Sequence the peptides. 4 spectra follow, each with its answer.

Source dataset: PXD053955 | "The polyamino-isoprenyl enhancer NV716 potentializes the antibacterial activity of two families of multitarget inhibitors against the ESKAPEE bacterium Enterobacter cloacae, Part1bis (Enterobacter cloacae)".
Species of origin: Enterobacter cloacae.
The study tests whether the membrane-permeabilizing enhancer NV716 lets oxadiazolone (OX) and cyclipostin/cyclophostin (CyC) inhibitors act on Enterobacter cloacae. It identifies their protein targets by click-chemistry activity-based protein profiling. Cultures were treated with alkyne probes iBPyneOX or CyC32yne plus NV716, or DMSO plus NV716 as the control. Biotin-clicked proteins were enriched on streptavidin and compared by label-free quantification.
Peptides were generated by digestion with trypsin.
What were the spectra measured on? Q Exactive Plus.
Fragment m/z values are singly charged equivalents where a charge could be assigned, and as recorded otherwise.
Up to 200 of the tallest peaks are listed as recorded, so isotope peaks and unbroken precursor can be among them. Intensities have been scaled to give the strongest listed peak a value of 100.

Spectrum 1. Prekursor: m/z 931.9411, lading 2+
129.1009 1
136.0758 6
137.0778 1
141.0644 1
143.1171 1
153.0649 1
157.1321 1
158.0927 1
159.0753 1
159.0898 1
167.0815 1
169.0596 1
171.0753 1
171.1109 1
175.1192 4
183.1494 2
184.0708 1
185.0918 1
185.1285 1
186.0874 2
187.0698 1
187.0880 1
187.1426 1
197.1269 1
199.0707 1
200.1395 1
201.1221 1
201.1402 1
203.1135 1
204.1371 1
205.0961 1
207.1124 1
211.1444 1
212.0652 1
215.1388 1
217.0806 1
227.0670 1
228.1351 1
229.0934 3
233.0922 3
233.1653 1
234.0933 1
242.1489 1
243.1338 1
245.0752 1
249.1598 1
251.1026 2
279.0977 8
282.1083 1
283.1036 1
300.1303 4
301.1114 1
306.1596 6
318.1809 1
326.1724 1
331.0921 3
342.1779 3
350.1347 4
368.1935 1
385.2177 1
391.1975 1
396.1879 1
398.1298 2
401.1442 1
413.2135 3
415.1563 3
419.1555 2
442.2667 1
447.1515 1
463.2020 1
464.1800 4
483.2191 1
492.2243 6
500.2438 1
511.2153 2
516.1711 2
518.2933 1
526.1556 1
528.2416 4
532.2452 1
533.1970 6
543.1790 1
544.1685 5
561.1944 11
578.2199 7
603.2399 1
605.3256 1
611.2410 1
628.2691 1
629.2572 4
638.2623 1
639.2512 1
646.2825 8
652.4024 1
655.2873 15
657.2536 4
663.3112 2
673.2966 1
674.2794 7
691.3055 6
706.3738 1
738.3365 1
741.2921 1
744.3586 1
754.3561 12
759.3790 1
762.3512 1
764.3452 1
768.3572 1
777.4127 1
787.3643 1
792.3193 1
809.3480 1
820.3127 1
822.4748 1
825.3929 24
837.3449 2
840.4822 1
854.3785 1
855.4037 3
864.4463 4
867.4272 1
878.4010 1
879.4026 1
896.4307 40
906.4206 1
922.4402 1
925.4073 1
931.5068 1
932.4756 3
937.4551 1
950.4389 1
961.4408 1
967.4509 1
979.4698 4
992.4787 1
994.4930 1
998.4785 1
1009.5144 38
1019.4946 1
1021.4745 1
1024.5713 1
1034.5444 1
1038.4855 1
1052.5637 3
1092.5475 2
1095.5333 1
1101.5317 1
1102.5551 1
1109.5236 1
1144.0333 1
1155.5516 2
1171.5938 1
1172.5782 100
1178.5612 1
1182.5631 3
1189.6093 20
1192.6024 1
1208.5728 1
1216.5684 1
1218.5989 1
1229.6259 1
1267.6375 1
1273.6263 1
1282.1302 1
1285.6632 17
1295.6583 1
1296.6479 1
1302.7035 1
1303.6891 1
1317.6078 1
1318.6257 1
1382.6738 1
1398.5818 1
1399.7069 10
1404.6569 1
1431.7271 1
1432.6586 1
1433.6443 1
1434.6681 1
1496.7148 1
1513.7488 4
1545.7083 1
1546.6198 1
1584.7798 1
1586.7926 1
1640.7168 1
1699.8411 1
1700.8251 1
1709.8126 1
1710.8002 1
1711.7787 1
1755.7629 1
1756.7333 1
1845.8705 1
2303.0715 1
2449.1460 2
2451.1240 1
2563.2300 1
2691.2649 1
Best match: YDANNIYLAAVYGEMR
Probability correct: 0.99
Competing matches: none close
Fragment ions:
- y1, 175.12
- y2, 306.16
- y4, 492.22
- y5, 655.29
- y6, 754.36
- y7, 825.39
- y8, 896.43
- y9, 1009.51
- y10, 1172.58
- y11, 1285.66
- y12, 1399.71
- y13, 1513.75
- y14, 1584.78
- b2, 279.10
- b3, 350.13
- b4, 464.18
- b5, 578.22
- b6, 691.31
- b8, 967.45
- b9, 1038.49
- b10, 1109.52
- y1-NH3, 158.09
- y5-NH3, 638.26
- y8-NH3, 879.40
- y10-NH3, 1155.55
- y12-NH3, 1382.67
- y13-NH3, 1496.71
- b4-NH3, 447.15
- b5-NH3, 561.19
- b6-H2O, 673.30
- b6-NH3, 674.28
- b7-NH3, 837.34
- a2, 251.10
- a6, 663.31
- internal AV-CO, 143.12
- internal LA-CO, 157.13
- internal DA-CO, 159.08
- internal AV, 171.11
- internal LA, 185.13
- internal AN, 186.09
- internal DA, 187.07
- internal NI-CO, 200.14
- internal NI, 228.14
- internal NN, 229.09
- internal AAV, 242.15
- internal ANN, 300.13
- internal DAN, 301.11
- internal NNI, 342.18
- internal NIY, 391.20
- internal ANNI, 413.21
- internal DANN, 415.16
- imm(Y), 136.08
- imm(Y) isotope, 137.08
- internal AN isotope, 187.09
- internal NI-CO isotope, 201.14

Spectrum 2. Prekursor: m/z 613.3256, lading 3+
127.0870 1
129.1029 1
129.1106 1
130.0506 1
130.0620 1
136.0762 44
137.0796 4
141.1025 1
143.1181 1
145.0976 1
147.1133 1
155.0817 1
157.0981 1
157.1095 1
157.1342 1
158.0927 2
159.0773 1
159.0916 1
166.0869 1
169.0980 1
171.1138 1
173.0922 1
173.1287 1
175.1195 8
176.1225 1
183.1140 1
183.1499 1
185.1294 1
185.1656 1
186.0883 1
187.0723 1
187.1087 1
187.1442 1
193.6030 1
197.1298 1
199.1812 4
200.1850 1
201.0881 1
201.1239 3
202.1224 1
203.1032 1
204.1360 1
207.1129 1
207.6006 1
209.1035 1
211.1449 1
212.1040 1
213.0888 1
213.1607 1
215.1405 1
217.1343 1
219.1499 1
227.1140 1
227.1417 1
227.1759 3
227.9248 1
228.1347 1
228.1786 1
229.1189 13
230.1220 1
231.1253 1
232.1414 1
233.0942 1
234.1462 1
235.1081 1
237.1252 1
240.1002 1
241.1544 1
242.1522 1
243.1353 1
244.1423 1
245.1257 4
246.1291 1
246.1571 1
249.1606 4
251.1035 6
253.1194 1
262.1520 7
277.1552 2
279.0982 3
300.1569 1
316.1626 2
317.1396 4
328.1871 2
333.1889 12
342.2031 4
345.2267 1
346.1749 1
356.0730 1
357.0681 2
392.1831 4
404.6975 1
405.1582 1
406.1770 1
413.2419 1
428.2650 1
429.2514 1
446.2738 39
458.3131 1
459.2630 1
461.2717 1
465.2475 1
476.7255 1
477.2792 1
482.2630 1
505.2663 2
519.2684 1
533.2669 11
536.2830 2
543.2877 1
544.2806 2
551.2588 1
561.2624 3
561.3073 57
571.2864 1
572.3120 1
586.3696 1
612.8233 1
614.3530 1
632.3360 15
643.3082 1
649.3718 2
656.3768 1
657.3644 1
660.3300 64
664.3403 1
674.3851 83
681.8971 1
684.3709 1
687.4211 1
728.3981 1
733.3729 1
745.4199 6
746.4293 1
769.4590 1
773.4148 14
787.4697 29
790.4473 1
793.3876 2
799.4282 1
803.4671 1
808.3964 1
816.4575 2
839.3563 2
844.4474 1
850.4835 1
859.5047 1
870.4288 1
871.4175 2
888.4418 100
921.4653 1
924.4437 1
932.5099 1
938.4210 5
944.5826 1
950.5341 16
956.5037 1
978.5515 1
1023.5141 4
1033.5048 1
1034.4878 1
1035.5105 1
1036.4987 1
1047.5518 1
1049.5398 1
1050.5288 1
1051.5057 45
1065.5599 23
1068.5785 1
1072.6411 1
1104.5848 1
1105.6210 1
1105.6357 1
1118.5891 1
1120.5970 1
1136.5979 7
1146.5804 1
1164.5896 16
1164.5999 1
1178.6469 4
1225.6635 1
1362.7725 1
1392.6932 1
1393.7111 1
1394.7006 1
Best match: RC[+57.0215]PFVIDYLIDLASR
Probability correct: 0.99
Competing matches: none close
Fragment ions:
- y1, 175.12
- y2, 262.15
- y3, 333.19
- y4, 446.27
- y6, 674.39
- y7, 787.47
- y8, 950.53
- y9, 1065.56
- y10, 1178.65
- b2, 317.14
- b3 2+, 207.60
- b4, 561.26
- b5, 660.33
- b6, 773.41
- b7, 888.44
- b8, 1051.51
- b9, 1164.59
- b11, 1392.69
- y1-H2O, 157.11
- y1-NH3, 158.09
- y2-H2O, 244.14
- y2-NH3, 245.13
- y3-NH3, 316.16
- y4-H2O, 428.27
- y4-NH3, 429.25
- y5-H2O, 543.29
- y6-H2O, 656.38
- y6-NH3, 657.36
- y7-H2O, 769.46
- y9-H2O, 1047.55
- b5-NH3, 643.31
- b7-H2O, 870.43
- b7-NH3, 871.42
- b8-H2O, 1033.50
- b8-NH3, 1034.49
- b9-H2O, 1146.58
- a4, 533.27
- a5, 632.34
- a6, 745.42
- a8, 1023.51
- a9, 1136.60
- internal LA-CO, 157.13
- internal AS, 159.08
- internal LA, 185.13
- internal VI-CO, 185.17
- internal LI-CO, 199.18
- internal ID-CO, 201.12
- internal VI, 213.16
- internal LI, 227.18
- internal ID, 229.12
- internal YL-CO, 249.16
- internal DY-CO, 251.10
- internal YL, 277.16
- internal DY, 279.10
- internal DLA, 300.16
- internal VID, 328.19
- internal LID, 342.20
- internal IDY, 392.18
- internal C[+57.0215]PF, 405.16
- internal IDLA, 413.24
- internal IDYL, 505.27
- internal PFVID, 572.31
- imm(R), 129.11
- imm(Y), 136.08
- imm(Y) isotope, 137.08
- y1 isotope, 176.12
- internal LI-CO isotope, 200.19
- internal LI isotope, 228.18
- internal ID isotope, 230.12
- internal ID 2nd isotope, 231.13
- y2-NH3 isotope, 246.13
- a6 isotope, 746.43
- b11 isotope, 1393.71
- b11 2nd isotope, 1394.70

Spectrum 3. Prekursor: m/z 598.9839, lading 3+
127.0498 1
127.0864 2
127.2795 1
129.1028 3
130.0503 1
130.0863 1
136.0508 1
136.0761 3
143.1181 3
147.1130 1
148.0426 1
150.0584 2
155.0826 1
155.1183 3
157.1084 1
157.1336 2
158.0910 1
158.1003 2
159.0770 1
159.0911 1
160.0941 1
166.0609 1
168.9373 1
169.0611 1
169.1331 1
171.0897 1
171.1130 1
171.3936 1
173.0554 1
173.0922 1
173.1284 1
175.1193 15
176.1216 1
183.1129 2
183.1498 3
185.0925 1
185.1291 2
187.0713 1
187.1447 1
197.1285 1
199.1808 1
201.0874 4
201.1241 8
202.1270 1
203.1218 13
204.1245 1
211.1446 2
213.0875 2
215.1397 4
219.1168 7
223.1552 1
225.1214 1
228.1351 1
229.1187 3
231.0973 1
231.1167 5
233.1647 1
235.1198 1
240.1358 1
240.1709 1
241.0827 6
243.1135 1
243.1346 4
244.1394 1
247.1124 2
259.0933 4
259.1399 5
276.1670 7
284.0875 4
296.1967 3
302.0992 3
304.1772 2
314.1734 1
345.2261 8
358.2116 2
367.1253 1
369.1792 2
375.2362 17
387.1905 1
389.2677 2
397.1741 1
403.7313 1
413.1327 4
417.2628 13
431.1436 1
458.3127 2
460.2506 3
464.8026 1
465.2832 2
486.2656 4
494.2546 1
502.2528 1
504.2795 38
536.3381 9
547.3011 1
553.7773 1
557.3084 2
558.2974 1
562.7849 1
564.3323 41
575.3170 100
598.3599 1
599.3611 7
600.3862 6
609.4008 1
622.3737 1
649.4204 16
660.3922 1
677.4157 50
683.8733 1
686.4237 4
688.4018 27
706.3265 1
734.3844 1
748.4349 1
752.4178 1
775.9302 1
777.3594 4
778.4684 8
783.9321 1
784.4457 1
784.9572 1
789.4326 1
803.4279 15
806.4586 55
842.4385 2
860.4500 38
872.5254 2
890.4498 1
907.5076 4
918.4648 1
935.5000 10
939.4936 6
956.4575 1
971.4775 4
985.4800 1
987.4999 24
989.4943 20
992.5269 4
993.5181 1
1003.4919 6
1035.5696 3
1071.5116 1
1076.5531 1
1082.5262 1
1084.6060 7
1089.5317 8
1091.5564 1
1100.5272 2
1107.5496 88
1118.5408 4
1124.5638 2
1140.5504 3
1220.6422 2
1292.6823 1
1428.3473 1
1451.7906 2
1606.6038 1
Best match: RFIFLEEGDIAEVTR
Probability correct: 0.99
Competing matches: none close
Fragment ions:
- y1, 175.12
- y2, 276.17
- y3, 375.24
- y4, 504.28
- y5, 575.32
- y6, 688.40
- y7, 803.43
- y8, 860.45
- y9, 989.49
- y10, 1118.54
- b2, 304.18
- b3, 417.26
- b4, 564.33
- b5, 677.42
- b6, 806.46
- b6 2+, 403.73
- b7, 935.50
- b8, 992.53
- b9, 1107.55
- b10, 1220.64
- y1-H2O, 157.11
- y1-NH3, 158.09
- y2-NH3, 259.14
- y3-NH3, 358.21
- y4-H2O, 486.27
- y5-H2O, 557.31
- y8-H2O, 842.44
- y9-H2O, 971.48
- y10-H2O, 1100.53
- b4-NH3, 547.30
- b5-NH3, 660.39
- b6-NH3, 789.43
- b9-H2O, 1089.53
- a3, 389.27
- a4, 536.34
- a5, 649.42
- a6, 778.47
- a7, 907.51
- internal IA-CO, 157.13
- internal EG-CO, 159.08
- internal EG-H2O, 169.06
- internal GD, 173.06
- internal AE-CO, 173.09
- internal VT-CO, 173.13
- internal VT-H2O, 183.11
- internal IA, 185.13
- internal EG, 187.07
- internal AE, 201.09
- internal VT, 201.12
- internal LE-CO, 215.14
- internal LE-H2O, 225.12
- internal DI, 229.12
- internal EE-CO, 231.10
- internal EE-H2O, 241.08
- internal LE, 243.13
- internal EE, 259.09
- internal EGD-H2O, 284.09
- internal EGD, 302.10
- internal IAE, 314.17
- internal EEGD, 431.14
- y1 isotope, 176.12
- internal VT isotope, 202.13
- internal LE isotope, 244.14
- b8 isotope, 993.52

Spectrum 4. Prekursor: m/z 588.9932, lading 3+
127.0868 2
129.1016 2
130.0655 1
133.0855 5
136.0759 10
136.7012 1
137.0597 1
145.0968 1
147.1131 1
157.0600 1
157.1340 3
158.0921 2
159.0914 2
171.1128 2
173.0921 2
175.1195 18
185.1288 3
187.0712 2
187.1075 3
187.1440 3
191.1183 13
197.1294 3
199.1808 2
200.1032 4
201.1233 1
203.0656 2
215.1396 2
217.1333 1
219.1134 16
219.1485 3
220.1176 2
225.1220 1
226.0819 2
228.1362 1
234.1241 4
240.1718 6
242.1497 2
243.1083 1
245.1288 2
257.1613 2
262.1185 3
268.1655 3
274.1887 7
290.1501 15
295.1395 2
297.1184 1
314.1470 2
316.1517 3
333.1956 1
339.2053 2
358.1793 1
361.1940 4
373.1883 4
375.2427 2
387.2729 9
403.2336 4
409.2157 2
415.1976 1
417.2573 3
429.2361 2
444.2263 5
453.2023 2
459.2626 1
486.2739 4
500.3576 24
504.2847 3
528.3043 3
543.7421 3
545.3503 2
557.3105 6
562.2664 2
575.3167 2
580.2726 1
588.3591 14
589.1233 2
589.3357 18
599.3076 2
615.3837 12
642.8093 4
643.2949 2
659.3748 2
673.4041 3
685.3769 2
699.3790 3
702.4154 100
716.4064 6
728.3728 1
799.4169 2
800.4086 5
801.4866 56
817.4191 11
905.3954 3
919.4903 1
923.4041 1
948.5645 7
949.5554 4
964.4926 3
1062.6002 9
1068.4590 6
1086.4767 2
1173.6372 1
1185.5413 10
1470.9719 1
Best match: FAALTAQNFVSDLLVR
Probability correct: 0.99
Competing matches: none close
Fragment ions:
- y1, 175.12
- y2, 274.19
- y3, 387.27
- y4, 500.36
- y5, 615.38
- y6, 702.42
- y7, 801.49
- y8, 948.56
- y9, 1062.60
- b2, 219.11
- b3, 290.15
- b4, 403.23
- b5, 504.28
- b6, 575.32
- b8, 817.42
- b9, 964.49
- y1-NH3, 158.09
- y2-NH3, 257.16
- y10-NH3, 1173.64
- b5-H2O, 486.27
- b6-H2O, 557.31
- b7-H2O, 685.38
- b8-H2O, 799.42
- a2, 191.12
- a4, 375.24
- internal TA-CO, 145.10
- internal AL-CO, 157.13
- internal TA, 173.09
- internal AL, 185.13
- internal VS, 187.11
- internal LT-CO, 187.14
- internal LT-H2O, 197.13
- internal AQ, 200.10
- internal SD, 203.07
- internal LT, 215.14
- internal NF-CO, 234.12
- internal QN, 243.11
- internal NF, 262.12
- internal AQN, 314.15
- internal SDL, 316.15
- internal NFV, 361.19
- internal TAQN, 415.20
- internal SDLL, 429.24
- b2 isotope, 220.12
- y8 isotope, 949.56